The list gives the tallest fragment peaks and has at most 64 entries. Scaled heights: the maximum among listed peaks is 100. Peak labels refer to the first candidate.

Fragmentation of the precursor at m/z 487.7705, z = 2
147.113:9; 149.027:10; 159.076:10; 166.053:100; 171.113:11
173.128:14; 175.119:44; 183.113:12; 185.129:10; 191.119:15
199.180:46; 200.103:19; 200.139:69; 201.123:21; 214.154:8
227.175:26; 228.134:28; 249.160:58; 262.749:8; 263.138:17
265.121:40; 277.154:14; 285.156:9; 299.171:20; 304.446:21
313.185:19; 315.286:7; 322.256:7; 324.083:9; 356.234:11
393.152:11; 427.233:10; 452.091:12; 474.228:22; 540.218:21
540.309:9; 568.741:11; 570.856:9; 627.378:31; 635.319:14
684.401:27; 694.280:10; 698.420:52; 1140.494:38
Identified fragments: 166.053: y1; 200.139: a2; 265.121: y2; 228.134: b2; 201.123: y2-CH4SO; 299.171: b3; 313.185: internal IAQ; 427.233: b4; 540.309: b5
Match: NIAQIAVVM(ox) [0.99]
Chemical formula: C42H75N11O13S
Calculated mass: 973.5267 Da
Precursor mass error: -0.2 ppm
Share of listed intensity explained: 33%
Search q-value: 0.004
Protein: Methylcrotonoyl-CoA carboxylase beta chain, mitochondrial (MCCC2, Q9HCC0)
Position in protein: 205-213
Residues whose order the peaks leave open: N1-I2, A6-V7

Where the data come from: Sample: Homo sapiens. Recorded for this sample: material: cells; extract: streptavidin pull-down of biotinylated proteins. Proteolytic enzyme: trypsin. Instrument for these spectra: Q Exactive HF. Processing: isotope clusters collapsed and converted to charge 1; other peaks left as measured.